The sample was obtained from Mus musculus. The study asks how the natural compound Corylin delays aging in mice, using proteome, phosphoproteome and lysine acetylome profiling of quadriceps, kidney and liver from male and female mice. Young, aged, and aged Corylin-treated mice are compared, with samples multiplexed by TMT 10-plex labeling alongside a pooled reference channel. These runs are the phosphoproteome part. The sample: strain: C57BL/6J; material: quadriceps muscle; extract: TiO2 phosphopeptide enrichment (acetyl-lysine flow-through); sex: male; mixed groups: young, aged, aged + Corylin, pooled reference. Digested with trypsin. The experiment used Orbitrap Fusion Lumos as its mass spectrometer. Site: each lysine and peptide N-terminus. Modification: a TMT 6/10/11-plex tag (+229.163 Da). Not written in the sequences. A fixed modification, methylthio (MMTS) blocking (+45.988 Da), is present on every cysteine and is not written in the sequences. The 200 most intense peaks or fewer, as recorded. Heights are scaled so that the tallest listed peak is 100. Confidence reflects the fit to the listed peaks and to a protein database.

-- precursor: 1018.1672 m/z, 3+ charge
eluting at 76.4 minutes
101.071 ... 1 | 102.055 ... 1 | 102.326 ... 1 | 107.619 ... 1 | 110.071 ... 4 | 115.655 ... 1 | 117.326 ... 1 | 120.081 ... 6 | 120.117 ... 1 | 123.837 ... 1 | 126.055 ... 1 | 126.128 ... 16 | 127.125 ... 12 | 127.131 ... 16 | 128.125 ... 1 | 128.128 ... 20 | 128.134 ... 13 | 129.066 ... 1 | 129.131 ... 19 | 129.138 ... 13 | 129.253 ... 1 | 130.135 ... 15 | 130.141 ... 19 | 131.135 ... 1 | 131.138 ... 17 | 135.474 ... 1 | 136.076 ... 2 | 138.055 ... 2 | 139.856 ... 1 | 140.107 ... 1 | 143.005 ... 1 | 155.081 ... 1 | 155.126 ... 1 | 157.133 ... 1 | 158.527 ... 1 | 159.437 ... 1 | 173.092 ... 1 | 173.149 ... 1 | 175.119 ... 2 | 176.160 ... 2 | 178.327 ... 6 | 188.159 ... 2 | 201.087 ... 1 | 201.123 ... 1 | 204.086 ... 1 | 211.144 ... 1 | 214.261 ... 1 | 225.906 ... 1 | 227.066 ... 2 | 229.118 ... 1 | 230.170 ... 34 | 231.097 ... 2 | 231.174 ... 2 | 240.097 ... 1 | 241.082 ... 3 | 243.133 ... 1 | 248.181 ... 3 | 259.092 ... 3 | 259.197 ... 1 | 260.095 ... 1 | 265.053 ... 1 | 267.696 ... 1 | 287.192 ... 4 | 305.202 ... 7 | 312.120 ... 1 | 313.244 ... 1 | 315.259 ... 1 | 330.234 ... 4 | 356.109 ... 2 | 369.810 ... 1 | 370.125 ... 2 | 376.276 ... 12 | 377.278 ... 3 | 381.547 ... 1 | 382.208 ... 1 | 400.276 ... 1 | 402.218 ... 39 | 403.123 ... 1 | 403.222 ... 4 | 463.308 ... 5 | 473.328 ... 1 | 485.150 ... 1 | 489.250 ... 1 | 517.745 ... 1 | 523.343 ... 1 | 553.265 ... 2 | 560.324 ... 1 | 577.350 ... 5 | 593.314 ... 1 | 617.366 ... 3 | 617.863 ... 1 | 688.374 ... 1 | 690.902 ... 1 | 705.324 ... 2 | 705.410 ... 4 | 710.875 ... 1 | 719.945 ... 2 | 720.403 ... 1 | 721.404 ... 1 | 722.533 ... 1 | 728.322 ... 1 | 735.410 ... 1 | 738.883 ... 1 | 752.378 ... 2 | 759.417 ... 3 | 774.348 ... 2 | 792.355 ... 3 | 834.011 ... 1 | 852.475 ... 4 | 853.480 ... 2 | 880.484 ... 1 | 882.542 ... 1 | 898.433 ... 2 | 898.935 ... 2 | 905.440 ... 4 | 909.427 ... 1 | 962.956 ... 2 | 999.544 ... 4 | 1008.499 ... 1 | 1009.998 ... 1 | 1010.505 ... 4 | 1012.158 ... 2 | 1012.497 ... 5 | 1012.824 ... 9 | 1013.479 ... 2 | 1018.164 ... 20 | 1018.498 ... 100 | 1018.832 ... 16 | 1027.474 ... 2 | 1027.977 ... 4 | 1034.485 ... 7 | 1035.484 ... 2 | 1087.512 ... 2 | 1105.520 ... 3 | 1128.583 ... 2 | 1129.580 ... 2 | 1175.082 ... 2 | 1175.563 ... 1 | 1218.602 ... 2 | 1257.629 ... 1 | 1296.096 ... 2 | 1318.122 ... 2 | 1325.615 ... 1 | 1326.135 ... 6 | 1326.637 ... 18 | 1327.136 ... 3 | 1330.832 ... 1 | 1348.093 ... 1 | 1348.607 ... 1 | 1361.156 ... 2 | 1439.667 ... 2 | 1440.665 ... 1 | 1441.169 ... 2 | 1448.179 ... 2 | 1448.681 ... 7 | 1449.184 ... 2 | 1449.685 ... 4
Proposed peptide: GN(+0.98)SSESIEAIREYEEEFFQNSK
Reliability: 99%
Mods: deamidation on N2 | Molecular formula: C127[13C]8H204N30[15N]2O48 | Monoisotopic mass: 3051.4715 Da | Precursor mass error: +2.7 ppm | From protein: Dynamin-like GTPase OPA1, mitochondrial (Opa1, P58281) | Position in protein: 506-527 | Species: Mus musculus | Order taken from the database: S4-E5, R11-E12, Y13-E14
Peaks accounted for: 101.07 immonium Q, 102.06 immonium E, 120.08 immonium F, 126.13 tag reporter, 127.13 tag reporter, 127.13 tag reporter, 128.13 tag reporter, 128.13 tag reporter, 128.13 tag reporter, 129.13 tag reporter, 129.14 tag reporter, 130.14 tag reporter, 130.14 tag reporter, 131.14 tag reporter, 131.14 tag reporter, 136.08 immonium Y, 173.09 internal EA-CO, 201.09 internal EA, 201.12 internal SI, 230.17 cleaved tag, 231.10 internal EE-CO, 231.17 cleaved tag M+1, 241.08 internal EE-H2O, 243.13 internal IE, 259.09 internal EE, 259.20 a1, 260.10 internal EE M+1, 287.19 b1, 376.28 y1, 377.28 y1 M+1, 402.22 b2, 403.22 b2 M+1, 463.31 y2, 489.25 b3, 560.32 y3-NH3, 577.35 y3, 705.32 b5, 705.41 y4, 752.38 b12²⁺, 774.35 b6-H2O, 792.36 b6, 852.48 y5, 853.48 y5 M+1, 898.43 b14²⁺, 898.94 b14²⁺ M+1, 905.44 b7, 909.43 y12-NH3²⁺, 962.96 b15²⁺, 999.54 y6, 1010.00 y14²⁺, 1012.16 parent-H2O³⁺, 1012.50 parent-NH3³⁺, 1012.82 parent-NH3³⁺ M+1, 1018.16 parent³⁺, 1027.47 b16²⁺, 1027.98 b16²⁺ M+1, 1034.49 b8, 1035.48 b8 M+1, 1087.51 b9-H2O, 1105.52 b9, 1128.58 y7, 1129.58 y7 M+1, 1218.60 b10, 1257.63 y8, 1326.14 y20²⁺, 1326.64 y20²⁺ M+1, 1327.14 y20²⁺ M+2